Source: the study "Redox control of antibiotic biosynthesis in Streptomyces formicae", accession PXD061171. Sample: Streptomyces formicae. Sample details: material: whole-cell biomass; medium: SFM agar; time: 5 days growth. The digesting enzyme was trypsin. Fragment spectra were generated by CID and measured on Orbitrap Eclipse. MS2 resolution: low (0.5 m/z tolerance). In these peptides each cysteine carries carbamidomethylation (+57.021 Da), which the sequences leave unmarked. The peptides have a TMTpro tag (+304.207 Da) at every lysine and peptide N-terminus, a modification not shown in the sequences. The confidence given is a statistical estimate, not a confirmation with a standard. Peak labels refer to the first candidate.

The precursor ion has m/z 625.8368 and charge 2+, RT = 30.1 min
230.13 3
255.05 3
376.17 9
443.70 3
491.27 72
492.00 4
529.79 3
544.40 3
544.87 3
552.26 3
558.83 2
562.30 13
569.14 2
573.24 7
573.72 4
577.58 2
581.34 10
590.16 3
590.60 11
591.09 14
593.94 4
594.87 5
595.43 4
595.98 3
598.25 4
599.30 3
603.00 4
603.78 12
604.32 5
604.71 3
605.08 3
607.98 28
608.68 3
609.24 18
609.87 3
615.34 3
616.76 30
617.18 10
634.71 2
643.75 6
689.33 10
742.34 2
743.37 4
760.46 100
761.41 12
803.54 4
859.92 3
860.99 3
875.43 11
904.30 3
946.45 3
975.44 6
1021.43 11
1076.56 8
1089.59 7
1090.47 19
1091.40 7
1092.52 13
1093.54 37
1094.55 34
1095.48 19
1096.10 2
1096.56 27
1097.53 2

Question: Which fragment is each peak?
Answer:
y8	760.46
b2	491.27
p-H2O++	616.76
b3	562.30
y8 13C	761.41
y9	875.43
y7	689.33
b1	376.17
b9	1076.56
b8	975.44
y8-NH3	743.37
b6	803.54
b3-H2O	544.40
y8-H2O	742.34

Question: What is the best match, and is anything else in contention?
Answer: ADAPSGTATR
ID confidence: 0.99

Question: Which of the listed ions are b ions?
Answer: b1, b2, b3, b6, b8 and b9.

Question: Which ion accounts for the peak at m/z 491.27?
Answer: The signal at m/z 491.27 is annotated b2: the first 2 residues (AD), charge 1+.